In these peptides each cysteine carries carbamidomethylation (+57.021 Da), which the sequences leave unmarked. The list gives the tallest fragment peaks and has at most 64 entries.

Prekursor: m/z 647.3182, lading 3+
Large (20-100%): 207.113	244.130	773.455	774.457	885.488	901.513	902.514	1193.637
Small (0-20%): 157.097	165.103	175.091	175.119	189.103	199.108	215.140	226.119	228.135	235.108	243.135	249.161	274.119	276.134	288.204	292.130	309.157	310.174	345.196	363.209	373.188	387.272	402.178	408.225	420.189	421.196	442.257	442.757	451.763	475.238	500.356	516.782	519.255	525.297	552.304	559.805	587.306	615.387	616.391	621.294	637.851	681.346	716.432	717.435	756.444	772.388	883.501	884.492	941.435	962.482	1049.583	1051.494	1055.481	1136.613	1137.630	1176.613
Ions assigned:
310.17	y2 +YK
552.30	y4 +LE
681.35	y5 +E
941.44	y7 +EM
1055.48	y8 +N
587.31	b5
772.39	b7 +AN
199.11	b2-NH3
621.29	b11-H2O++
Candidates, best first:
- KSEELANLNEMELEYK, probable
Mods: none | Formula: C83H134N20O31S | Mass error: +4.3 ppm | Backbone bonds with an ion: 7 of 15 | Order taken from the database: K1-L5, A6-N7, E10-M11, L13-E14, Y15-K16
Another precursor seems to contribute: VGSFQGTDIVIR/2 at m/z 646.36, with b2 157.10, y1 175.12, b3 244.13, y2 288.20, y3 387.27, y4 500.36, b5 519.26, y5 615.39, y6 716.43, y7 773.46, y8 901.51

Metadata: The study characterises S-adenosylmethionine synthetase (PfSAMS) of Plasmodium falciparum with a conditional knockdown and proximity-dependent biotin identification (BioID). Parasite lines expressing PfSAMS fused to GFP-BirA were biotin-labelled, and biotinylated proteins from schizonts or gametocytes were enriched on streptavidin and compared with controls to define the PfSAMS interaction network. Recorded for this sample: organism: Plasmodium falciparum; strain: NF54; extract: streptavidin pull-down of biotinylated proteins; method: nanoLC-MS/MS Orbitrap Exploris 480 DDA positive mode. Proteins were digested with trypsin. The technique used to fragment the peptides was HCD.